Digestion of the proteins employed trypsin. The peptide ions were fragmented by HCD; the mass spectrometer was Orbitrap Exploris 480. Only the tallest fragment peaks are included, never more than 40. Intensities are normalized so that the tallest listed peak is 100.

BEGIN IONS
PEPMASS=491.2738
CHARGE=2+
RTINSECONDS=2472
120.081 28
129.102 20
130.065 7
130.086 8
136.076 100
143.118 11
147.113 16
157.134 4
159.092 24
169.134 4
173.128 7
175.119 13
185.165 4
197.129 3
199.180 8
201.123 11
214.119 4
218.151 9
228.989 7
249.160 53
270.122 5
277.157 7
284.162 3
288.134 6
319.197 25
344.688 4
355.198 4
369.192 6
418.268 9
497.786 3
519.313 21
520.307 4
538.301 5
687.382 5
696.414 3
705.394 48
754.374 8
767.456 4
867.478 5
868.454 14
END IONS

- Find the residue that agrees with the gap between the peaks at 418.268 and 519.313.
  The residue mass of threonine (T) is 101.048, which matches the gap of 101.045.

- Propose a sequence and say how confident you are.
  LYWTVTAK (secure, 99%)

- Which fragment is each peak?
  129.102 y1-H2O
130.086 y1-NH3
136.076 imm Y
147.113 y1
159.092 imm W
201.123 y2-NH3
218.151 y2
249.160 a2
270.122 int. WT-H2O
277.157 b2
288.134 int. WT
319.197 y3
344.688 y6-NH3 2+
418.268 y4
519.313 y5
687.382 y6-H2O
705.394 y6
868.454 y7

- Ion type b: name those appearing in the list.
  b2.

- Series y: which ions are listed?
  y1, y2, y3, y4, y5, y6 and y7.

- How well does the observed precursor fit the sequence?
  The theoretical value, m/z 491.2738, yields a relative error of -0.1 ppm.